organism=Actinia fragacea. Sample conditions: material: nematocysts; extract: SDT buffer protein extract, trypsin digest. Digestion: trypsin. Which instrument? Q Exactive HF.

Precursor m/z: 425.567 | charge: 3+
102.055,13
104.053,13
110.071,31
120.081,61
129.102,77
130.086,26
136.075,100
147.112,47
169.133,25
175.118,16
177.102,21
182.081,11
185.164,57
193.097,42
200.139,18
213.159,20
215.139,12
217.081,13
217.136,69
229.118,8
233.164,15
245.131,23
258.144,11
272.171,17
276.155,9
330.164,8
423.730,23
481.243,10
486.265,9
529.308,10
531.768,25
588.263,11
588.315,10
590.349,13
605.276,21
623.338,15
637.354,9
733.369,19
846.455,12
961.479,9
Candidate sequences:
  VLTDLKDDVEK: secure
Explained intensity: 41% | Bonds covered: 8 of 10 | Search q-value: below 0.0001 | Stretches of unproven order: D7-V9
Annotated peaks:
102.055 imm(E)
129.102 y1-H2O
130.086 y1-NH3
147.112 y1
185.164 a2
213.159 b2
258.144 y2-H2O
276.155 y2
330.164 internal LTD
423.730 y7²⁺
481.243 y8²⁺
531.768 y9²⁺
588.315 y10²⁺
605.276 y5
733.369 y6
846.455 y7
961.479 y8